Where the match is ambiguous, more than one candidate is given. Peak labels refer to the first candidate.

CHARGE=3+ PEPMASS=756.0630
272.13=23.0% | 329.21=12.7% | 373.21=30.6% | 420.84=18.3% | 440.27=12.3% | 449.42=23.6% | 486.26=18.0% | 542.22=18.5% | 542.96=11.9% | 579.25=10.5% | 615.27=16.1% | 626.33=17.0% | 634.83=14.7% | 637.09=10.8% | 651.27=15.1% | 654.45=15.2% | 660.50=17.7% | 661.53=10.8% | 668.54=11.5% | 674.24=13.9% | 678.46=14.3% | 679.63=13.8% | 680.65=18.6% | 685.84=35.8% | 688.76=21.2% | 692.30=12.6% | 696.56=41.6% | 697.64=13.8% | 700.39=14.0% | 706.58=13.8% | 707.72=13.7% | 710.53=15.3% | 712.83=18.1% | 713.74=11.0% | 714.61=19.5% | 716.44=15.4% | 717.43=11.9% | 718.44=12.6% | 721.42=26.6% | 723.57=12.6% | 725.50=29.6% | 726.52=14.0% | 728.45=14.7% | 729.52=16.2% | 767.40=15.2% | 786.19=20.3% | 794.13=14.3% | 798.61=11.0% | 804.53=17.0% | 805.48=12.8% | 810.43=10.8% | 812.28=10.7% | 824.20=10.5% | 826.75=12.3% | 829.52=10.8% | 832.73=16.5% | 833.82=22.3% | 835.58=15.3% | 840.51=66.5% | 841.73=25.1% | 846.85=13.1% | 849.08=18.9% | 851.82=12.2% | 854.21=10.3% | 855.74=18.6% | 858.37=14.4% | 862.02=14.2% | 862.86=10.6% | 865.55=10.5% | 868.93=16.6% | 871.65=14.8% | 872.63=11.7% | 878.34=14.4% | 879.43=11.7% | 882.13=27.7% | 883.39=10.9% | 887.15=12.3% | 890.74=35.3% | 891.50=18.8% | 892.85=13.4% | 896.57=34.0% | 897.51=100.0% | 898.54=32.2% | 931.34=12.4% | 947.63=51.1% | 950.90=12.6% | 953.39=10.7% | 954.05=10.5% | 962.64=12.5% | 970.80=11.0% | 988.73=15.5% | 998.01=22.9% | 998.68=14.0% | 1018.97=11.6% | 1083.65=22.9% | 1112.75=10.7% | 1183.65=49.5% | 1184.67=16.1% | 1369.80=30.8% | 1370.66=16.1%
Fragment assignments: {"272.13": "y2", "373.21": "y3", "486.26": "y4", "840.51": "y7", "897.51": "y8", "1083.65": "y9", "685.84": "y12 2+", "786.19": "y14 2+", "696.56": "b6", "896.57": "b8", "1183.65": "b11", "1369.80": "b12", "826.75": "b15 2+", "947.63": "b17 2+", "998.01": "b18 2+", "678.46": "b6-H2O", "890.74": "b16 2+ or y16-NH3 2+", "697.64": "b6 13C", "898.54": "y8 13C", "1184.67": "b11 13C"}
Possible identities:
1) LLDQLLAESEAWGPQELTPR (confidence 99%)
Formula: C101H160N26O33; Calculated mass: 2265.1641 Da; Share of listed intensity explained: 36%; Species: Mus musculus; Measured neutral mass: 2265.167 Da; Order not shown by the fragments: L1-L6, A7-E8, S9-A11, P14-Q15, P19-R20

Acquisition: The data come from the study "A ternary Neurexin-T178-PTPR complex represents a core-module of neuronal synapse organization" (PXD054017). The study covers Mus musculus and Rattus norvegicus. Brain or neuron membrane fractions solubilized in CL-91, affinity-purified, run briefly on SDS-PAGE, lanes cut in two sections, in-gel trypsin digest; nanoLC C18, acetic acid/acetonitrile gradient, Orbitrap Elite (CID top10) or Q Exactive HF-X (HCD top25), positive mode. Sample conditions: material: brain membrane fraction; treatment: affinity purification with anti-GBRG2; method: Orbitrap Elite, CID top10. Peptides were produced with trypsin as the protease. Fragmentation mode: CID. Fragments were measured at unit resolution, so match them within 0.5 m/z.